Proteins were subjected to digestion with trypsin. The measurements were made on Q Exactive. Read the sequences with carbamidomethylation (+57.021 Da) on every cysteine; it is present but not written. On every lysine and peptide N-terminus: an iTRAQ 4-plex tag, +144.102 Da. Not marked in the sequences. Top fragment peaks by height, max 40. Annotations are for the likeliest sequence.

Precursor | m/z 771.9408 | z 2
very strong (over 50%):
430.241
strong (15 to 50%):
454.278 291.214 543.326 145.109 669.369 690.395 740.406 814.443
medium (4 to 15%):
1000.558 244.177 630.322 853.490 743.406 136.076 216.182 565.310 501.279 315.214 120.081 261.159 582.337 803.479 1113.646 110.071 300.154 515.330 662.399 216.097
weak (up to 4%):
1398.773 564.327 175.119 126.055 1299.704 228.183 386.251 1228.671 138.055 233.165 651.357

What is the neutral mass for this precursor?
By the relation M = (m/z − 1.00728) × 2, M is 1541.867 Da.

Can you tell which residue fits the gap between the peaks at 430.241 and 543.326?
They sit 113.085 apart, and that matches leucine or isoleucine (L/I) (residue mass 113.084).

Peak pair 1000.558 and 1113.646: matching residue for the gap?
The gap amounts to 113.088; the matching residue is leucine or isoleucine (L/I) at residue mass 113.084.

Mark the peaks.
immonium F at 120.081, immonium Y at 136.076, intact tag at 145.109, internal-SQ at 216.097, a1 at 216.182, internal-IF-CO at 233.165, b1 at 244.177, internal-IF at 261.159, y1 at 291.214, internal-ADI at 300.154, b2 at 315.214, b3 at 430.241, y2 at 454.278, a4 at 515.330, b4 at 543.326, y3-H2O at 564.327, y3-NH3 at 565.310, y3 at 582.337, y4-H2O at 651.357, a5 at 662.399, y4 at 669.369, b5 at 690.395, y5 at 740.406, b6 at 803.479, y6 at 853.490, y7 at 1000.558, y8 at 1113.646, y9 at 1228.671, y10 at 1299.704

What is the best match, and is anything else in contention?
- VADIFLASQYK: 0.99

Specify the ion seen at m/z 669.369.
At m/z 669.369: y4, corresponding to the last 4 residues (SQYK), charge 1+.

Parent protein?
Phospholipase B-like 1 (Plbd1, Q8VCI0), residues 495 to 505.

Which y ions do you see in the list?
y1, y2, y3, y4, y5, y6, y7, y8, y9 and y10.

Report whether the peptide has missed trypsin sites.
No site was missed.